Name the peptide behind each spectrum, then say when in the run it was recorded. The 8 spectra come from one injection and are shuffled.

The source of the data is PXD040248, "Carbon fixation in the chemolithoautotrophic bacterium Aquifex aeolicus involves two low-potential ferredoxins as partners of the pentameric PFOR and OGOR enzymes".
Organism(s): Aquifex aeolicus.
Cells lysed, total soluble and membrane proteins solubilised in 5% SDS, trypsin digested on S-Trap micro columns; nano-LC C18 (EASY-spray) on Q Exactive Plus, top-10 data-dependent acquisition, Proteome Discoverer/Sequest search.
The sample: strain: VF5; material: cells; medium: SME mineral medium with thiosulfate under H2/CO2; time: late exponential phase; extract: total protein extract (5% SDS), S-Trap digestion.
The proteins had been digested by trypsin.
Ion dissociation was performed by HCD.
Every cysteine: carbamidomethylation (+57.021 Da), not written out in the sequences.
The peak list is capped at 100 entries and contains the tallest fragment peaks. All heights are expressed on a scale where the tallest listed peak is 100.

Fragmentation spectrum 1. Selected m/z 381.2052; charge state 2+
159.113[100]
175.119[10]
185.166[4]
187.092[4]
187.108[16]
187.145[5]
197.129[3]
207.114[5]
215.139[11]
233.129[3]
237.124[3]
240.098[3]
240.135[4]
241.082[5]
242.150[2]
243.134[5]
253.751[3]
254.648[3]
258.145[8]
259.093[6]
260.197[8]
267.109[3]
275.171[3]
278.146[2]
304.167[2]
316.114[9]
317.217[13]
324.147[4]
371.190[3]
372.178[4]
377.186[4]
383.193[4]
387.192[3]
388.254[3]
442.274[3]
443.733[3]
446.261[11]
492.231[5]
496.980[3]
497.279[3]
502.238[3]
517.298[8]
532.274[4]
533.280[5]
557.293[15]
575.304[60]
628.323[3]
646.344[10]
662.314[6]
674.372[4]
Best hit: SVEEGLK
Confidence: 0.99
Lower-ranked matches: n/a
Peak assignments: 159.11 [a2], 187.11 [b2], 241.08 [int(EE-H2O)], 259.09 [int(EE)], 260.20 [y2], 316.11 [int(EEG)], 317.22 [y3], 446.26 [y4], 557.29 [y5-H2O], 575.30 [y5], 674.37 [y6]
tR = 16.0 min

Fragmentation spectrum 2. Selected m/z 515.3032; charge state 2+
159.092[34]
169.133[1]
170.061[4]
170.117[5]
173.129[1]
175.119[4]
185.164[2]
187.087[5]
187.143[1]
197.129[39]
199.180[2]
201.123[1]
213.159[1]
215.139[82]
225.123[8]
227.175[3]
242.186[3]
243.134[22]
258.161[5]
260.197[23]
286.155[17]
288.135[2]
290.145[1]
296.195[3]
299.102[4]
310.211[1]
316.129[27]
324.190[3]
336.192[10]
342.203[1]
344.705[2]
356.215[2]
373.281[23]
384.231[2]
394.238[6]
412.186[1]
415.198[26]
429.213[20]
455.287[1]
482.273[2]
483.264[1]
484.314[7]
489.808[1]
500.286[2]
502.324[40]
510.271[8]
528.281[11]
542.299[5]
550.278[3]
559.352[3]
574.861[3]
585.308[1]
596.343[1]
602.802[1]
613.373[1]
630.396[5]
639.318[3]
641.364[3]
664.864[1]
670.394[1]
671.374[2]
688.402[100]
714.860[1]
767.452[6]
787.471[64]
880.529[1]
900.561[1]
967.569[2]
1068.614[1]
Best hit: EIVWEILK
Confidence: 0.99
Lower-ranked matches: n/a
Peak assignments: 159.09 [imm(W)], 185.16 [int(IV-CO)], 199.18 [int(IL-CO)], 213.16 [int(IV)], 215.14 [a2], 225.12 [b2-H2O], 227.18 [int(IL)], 242.19 [y2-H2O], 243.13 [b2], 258.16 [int(VW-CO)], 260.20 [y2], 286.16 [int(VW)], 288.14 [int(WE-CO)], 316.13 [int(WE)], 324.19 [b3-H2O], 336.19 [y5-NH3^2+], 342.20 [b3], 344.71 [y5^2+], 356.22 [int(EIL)], 373.28 [y3], 394.24 [y6^2+], 415.20 [int(VWE)], 429.21 [int(WEI)], 484.31 [y4-H2O], 500.29 [a4], 502.32 [y4], 510.27 [b4-H2O], 528.28 [b4], 542.30 [int(WEIL)], 639.32 [b5-H2O], 670.39 [y5-H2O], 671.37 [y5-NH3], 688.40 [y5], 787.47 [y6], 900.56 [y7]
tR = 128.0 min

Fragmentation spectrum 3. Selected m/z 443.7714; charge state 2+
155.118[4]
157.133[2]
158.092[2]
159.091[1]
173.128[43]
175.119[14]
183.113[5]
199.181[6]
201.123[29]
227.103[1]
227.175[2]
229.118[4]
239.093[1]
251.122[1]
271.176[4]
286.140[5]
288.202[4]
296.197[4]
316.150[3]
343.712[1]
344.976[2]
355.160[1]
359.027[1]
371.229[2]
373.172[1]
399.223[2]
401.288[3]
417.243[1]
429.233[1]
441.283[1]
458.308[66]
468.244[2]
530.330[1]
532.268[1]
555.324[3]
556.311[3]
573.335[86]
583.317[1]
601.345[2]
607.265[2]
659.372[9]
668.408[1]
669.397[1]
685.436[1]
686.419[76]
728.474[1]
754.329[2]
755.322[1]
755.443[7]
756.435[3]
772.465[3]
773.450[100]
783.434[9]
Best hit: LSIDGLIR
Confidence: 0.99
Lower-ranked matches: n/a
Peak assignments: 158.09 [y1-NH3], 173.13 [a2], 175.12 [y1], 183.11 [b2-H2O], 199.18 [int(LI-CO)], 201.12 [b2], 227.18 [int(LI)], 229.12 [int(ID)], 271.18 [y2-NH3], 286.14 [int(IDG)], 288.20 [y2], 296.20 [b3-H2O], 316.15 [int(SID)], 343.71 [y6^2+], 373.17 [int(SIDG)], 399.22 [int(IDGL)], 401.29 [y3], 429.23 [b4], 441.28 [y4-NH3], 458.31 [y4], 468.24 [b5-H2O], 555.32 [y5-H2O], 556.31 [y5-NH3], 573.34 [y5], 668.41 [y6-H2O], 669.40 [y6-NH3], 686.42 [y6], 755.44 [y7-H2O], 773.45 [y7]
tR = 105.8 min

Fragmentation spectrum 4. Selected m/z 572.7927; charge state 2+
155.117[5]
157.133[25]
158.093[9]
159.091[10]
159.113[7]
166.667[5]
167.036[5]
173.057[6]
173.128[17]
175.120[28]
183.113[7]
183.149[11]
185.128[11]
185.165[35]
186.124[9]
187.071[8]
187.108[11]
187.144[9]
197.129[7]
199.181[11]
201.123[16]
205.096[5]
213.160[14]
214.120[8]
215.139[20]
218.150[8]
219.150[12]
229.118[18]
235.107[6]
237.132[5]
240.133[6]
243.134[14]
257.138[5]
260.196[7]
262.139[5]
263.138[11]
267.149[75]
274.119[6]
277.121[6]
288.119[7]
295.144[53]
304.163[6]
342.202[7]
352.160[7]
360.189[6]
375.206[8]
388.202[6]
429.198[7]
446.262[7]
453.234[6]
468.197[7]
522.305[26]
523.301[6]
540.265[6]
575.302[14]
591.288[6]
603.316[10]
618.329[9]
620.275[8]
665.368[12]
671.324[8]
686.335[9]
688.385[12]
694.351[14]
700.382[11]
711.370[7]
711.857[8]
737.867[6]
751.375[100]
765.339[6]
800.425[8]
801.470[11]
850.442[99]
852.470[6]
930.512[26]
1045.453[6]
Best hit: FFVGGDFSIR
Confidence: 0.99
Lower-ranked matches: n/a
Peak assignments: 158.09 [y1-NH3], 175.12 [y1], 214.12 [int(VGG)], 267.15 [a2], 295.14 [b2], 522.31 [y4], 694.35 [y6], 751.38 [y7], 850.44 [y8]
tR = 125.8 min

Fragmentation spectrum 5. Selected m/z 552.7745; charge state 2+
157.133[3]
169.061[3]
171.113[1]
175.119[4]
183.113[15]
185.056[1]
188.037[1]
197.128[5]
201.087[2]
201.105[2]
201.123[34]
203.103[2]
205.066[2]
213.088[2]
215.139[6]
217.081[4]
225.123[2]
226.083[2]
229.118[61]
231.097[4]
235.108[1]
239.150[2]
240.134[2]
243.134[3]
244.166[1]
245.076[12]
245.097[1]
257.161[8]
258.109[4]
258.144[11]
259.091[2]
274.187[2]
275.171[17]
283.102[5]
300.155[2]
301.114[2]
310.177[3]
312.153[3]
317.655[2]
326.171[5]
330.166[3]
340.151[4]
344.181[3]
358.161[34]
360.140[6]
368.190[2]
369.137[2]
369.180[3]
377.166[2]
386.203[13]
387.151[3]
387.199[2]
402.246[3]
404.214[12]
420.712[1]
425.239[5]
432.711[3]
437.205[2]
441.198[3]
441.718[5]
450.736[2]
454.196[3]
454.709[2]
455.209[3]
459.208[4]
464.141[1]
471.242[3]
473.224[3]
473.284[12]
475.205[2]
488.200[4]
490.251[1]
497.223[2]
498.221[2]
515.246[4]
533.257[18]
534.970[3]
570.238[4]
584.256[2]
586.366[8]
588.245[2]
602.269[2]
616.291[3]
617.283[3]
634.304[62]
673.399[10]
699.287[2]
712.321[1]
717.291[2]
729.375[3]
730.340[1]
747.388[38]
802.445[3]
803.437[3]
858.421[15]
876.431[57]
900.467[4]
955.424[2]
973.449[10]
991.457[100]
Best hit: IDELTEEQK
Confidence: 0.99
Lower-ranked matches: n/a
Peak assignments: 197.13 [int(LT-H2O)], 201.12 [a2], 203.10 [int(TE-CO)], 213.09 [int(TE-H2O)], 215.14 [int(LT)], 217.08 [int(DE-CO)], 225.12 [int(EL-H2O)], 229.12 [b2], 231.10 [int(TE)], 243.13 [int(EL)], 245.08 [int(DE)], 257.16 [y2-H2O], 258.11 [int(EQ)], 258.14 [y2-NH3], 259.09 [int(EE)], 275.17 [y2], 317.66 [y5^2+], 326.17 [int(ELT-H2O)], 330.17 [a3], 340.15 [b3-H2O], 344.18 [int(ELT)], 358.16 [b3], 360.14 [int(TEE)], 386.20 [y3-H2O], 387.15 [int(EEQ)], 404.21 [y3], 459.21 [int(DELT)], 471.24 [b4], 473.22 [int(ELTE)], 488.20 [int(TEEQ)], 515.25 [y4-H2O], 533.26 [y4], 616.29 [y5-H2O], 617.28 [y5-NH3], 634.30 [y5], 729.38 [y6-H2O], 747.39 [y6], 858.42 [y7-H2O], 876.43 [y7], 973.45 [y8-H2O], 991.46 [y8]
Apparently also in the isolation window: EGNESLAQVR (2+, m/z 551.78): 175.12 [y1], 274.19 [y2], 301.11 [b3], 402.25 [y3], 473.28 [y4], 586.37 [y5], 673.40 [y6], 802.45 [y7]
tR = 34.9 min

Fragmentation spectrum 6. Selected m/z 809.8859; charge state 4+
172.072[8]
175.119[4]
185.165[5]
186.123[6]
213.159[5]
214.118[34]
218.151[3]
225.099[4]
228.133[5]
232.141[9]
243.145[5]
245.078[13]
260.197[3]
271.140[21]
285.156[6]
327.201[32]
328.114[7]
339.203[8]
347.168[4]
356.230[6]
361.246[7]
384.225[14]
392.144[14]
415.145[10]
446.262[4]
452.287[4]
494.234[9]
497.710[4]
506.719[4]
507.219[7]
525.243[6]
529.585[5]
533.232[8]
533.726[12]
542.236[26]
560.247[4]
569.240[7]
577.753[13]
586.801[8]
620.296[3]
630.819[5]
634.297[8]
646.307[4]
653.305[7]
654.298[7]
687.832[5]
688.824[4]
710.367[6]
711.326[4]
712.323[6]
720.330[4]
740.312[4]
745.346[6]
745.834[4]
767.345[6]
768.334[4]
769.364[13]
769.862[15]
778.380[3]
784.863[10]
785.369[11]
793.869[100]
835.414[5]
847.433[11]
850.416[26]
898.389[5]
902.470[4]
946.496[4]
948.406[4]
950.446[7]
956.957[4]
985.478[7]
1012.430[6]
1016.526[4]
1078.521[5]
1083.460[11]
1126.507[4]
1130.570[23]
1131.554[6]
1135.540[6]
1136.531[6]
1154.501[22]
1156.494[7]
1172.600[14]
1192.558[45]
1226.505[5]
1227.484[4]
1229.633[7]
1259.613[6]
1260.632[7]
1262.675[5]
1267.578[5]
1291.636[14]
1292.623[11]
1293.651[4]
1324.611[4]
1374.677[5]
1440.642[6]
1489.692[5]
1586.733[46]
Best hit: SHTGAAQGGMNAALGNVIPDDSPEVHAYDTIK
Confidence: 0.99
Lower-ranked matches: n/a
Peak assignments: 172.07 [int(GN)], 185.17 [int(VI-CO)], 186.12 [int(NV-CO)], 213.16 [int(VI)], 214.12 [int(NV)], 225.10 [b2], 260.20 [y2], 271.14 [int(AAQ)], 285.16 [int(LGN)], 327.20 [int(NVI)], 328.11 [int(PDD)], 361.25 [y3], 384.23 [int(LGNV)], 415.15 [int(PDDS)], 497.71 [b11-H2O^2+], 506.72 [b11^2+], 525.24 [b6], 529.59 [y14^3+], 533.23 [b12-H2O^2+], 533.73 [b12-NH3^2+], 542.24 [b12^2+], 569.24 [b13-NH3^2+], 577.75 [b13^2+], 586.80 [y10^2+], 634.30 [b14^2+], 653.31 [b7], 654.30 [b15-NH3^2+], 687.83 [y12^2+], 710.37 [y6], 711.33 [b16-NH3^2+], 745.35 [y13^2+], 767.35 [b9], 769.36 [b17^2+], 769.86 [b17^2+ isotope], 784.86 [y14-H2O^2+], 785.37 [y14-NH3^2+], 793.87 [y14^2+], 847.43 [y7], 850.42 [y15^2+], 898.39 [b10], 946.50 [y8], 956.96 [y17^2+], 985.48 [y18^2+], 1012.43 [b11], 1083.46 [b12], 1126.51 [a13], 1154.50 [b13], 1172.60 [y10], 1259.61 [y11], 1267.58 [b14], 1292.62 [y25^2+], 1324.61 [b15], 1489.69 [y13], 1586.73 [y14]
tR = 122.0 min

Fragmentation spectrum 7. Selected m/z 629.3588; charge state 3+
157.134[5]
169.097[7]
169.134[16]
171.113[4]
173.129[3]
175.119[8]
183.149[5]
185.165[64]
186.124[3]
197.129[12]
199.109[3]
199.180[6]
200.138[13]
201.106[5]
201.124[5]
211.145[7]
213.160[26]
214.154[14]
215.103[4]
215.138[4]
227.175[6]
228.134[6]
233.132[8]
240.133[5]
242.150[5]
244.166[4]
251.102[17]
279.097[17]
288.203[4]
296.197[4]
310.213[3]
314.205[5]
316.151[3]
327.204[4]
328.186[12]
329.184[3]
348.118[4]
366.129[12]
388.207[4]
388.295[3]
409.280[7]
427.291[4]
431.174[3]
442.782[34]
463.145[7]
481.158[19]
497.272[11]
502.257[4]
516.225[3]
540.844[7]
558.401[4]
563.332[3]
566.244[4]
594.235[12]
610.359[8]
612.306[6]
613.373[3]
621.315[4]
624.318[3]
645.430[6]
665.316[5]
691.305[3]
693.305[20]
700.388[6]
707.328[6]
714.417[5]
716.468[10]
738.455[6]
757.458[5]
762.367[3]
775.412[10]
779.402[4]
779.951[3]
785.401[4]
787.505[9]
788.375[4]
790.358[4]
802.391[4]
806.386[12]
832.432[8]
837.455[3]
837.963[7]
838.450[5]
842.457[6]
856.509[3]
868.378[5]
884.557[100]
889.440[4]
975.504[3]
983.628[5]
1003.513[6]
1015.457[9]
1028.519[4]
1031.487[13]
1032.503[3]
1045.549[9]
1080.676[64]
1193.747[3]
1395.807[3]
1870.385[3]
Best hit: IVDYSDLPVPAASGIIKK
Confidence: 0.99
Lower-ranked matches: n/a
Peak assignments: 169.10 [int(PA)], 169.13 [int(PV-CO)], 171.11 [int(GI)], 183.15 [int(LP-CO)], 185.17 [a2], 197.13 [int(PV)], 199.18 [int(II-CO)], 211.15 [int(LP)], 213.16 [b2], 215.10 [int(VD)], 227.18 [int(II)], 240.13 [int(PAA)], 251.10 [int(YS)], 279.10 [int(DY)], 310.21 [int(LPV)], 316.15 [int(SDL)], 328.19 [b3], 329.18 [int(ASGI)], 348.12 [int(DYS-H2O)], 366.13 [int(DYS)], 388.30 [y3], 442.78 [y9^2+], 481.16 [int(DYSD)], 497.27 [int(PAASGI)], 540.84 [y11^2+], 558.40 [y5], 645.43 [y6], 665.32 [a6], 693.31 [b6], 716.47 [y7], 779.95 [y15^2+], 787.51 [y8], 788.38 [b7-H2O], 806.39 [b7], 837.46 [y16^2+], 884.56 [y9], 983.63 [y10], 1080.68 [y11], 1193.75 [y12], 1395.81 [y14]
tR = 119.9 min

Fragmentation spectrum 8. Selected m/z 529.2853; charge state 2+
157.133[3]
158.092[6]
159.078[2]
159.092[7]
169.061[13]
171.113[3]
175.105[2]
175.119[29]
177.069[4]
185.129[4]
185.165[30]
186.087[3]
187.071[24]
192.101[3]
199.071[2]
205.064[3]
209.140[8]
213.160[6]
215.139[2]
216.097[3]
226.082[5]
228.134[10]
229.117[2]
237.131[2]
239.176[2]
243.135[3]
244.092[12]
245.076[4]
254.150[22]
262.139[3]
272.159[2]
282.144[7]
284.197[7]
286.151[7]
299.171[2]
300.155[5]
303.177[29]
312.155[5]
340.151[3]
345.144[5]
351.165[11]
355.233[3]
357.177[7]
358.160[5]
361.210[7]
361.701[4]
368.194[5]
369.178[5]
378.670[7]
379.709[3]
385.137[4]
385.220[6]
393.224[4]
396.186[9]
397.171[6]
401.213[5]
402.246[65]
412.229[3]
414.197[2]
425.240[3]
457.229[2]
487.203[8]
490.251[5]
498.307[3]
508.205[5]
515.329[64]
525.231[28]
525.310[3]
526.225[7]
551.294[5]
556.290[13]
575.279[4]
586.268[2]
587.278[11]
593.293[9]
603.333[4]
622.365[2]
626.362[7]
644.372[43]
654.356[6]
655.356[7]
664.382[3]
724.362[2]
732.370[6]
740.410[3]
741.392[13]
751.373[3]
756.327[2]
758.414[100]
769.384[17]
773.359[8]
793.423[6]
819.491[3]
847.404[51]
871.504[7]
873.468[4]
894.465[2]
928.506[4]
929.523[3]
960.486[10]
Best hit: EGINEIVQR
Confidence: 0.99
Lower-ranked matches: n/a
Peak assignments: 158.09 [y1-NH3], 159.08 [a2], 169.06 [b2-H2O], 171.11 [int(GI)], 175.12 [y1], 187.07 [b2], 215.14 [int(EI-CO)], 216.10 [int(NE-CO)], 226.08 [int(NE-H2O)], 228.13 [int(IN)], 243.14 [int(EI)], 244.09 [int(NE)], 272.16 [a3], 282.14 [b3-H2O], 286.15 [y2-NH3], 300.16 [b3], 303.18 [y2], 357.18 [int(INE)], 379.71 [y6^2+], 385.22 [y3-NH3], 396.19 [b4-H2O], 397.17 [b4-NH3], 402.25 [y3], 414.20 [b4], 498.31 [y4-NH3], 515.33 [y4], 525.23 [b5-H2O], 626.36 [y5-H2O], 644.37 [y5], 740.41 [y6-H2O], 741.39 [y6-NH3], 758.41 [y6], 871.50 [y7]
Apparently also in the isolation window: VIDEIEVDK (2+, m/z 530.28): 213.16 [b2], 262.14 [y2], 361.21 [y3], 457.23 [b4], 490.25 [y4], 603.33 [y5], 847.40 [y7], 960.49 [y8]
tR = 61.8 min